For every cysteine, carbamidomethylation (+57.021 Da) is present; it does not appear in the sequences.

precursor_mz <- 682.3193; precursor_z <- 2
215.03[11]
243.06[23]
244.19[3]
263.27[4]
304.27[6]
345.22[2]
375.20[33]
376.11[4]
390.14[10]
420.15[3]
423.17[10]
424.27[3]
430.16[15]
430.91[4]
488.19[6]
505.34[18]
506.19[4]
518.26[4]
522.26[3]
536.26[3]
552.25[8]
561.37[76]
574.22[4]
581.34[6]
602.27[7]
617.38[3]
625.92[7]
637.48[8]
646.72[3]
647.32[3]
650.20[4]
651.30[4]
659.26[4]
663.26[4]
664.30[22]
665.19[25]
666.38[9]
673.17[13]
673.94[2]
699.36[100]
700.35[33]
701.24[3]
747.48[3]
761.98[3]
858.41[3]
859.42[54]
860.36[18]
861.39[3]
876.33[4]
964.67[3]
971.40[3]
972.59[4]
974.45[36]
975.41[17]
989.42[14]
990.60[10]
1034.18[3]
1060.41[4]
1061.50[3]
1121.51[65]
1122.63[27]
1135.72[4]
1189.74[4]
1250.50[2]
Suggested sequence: IEFDCPNIAER
Reliability: 0.99
Runners-up: none close
Modifications: only the fixed ones
Elemental formula: C58H90N16O20S
Theoretical neutral mass: 1362.6238 Da
Mass error: +0.2 ppm
Backbone bonds with an ion: 9 of 10
Protein match: Formyltetrahydrofolate deformylase (purU, A0A7V9Z888)
Protein positions: 66-76
Organism: Thermaerobacillus caldiproteolyticus
Residues the ladder does not order: E10-R11
Ions assigned: 699.36 y6 | 561.37 y9^2 | 1121.51 y9 | 859.42 y7 | 974.45 y8 | 375.20 y3 | 700.35 y6 13C | 1122.63 y9 13C | 665.19 b5 | 243.06 b2 | 505.34 b4 | 860.36 y7 13C | 975.41 y8 13C | 430.16 y7^2 | 989.42 b8 | 673.17 precursor-H2O^2 | 215.03 a2 | 990.60 b8 13C | 390.14 b3 | 666.38 b5 13C | 602.27 y5 | 625.92 y10^2 | 304.27 y2 | 376.11 y3 13C | 1060.41 b9 | 506.19 b4 13C | 876.33 b7 | 971.40 b8-H2O | 647.32 b5-H2O | 858.41 b7-H2O | 1250.50 y10

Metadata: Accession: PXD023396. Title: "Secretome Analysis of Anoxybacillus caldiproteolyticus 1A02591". In terms of species, the sample is from Thermaerobacillus caldiproteolyticus. Conditions of this sample: strain: 1A02591; material: culture supernatant (secretome); medium: casein medium (0.3% casein, 0.2% yeast extract, artificial seawater, pH 7.5); time: 12 h growth at 55°C; extract: TCA/acetone precipitated proteins, trypsin digest; genome: JAEILW000000000. The peptides come from proteins digested with trypsin. How were the spectra acquired? On LTQ Orbitrap Elite, using CID. Low-resolution MS/MS; allow 0.5 m/z on fragment masses.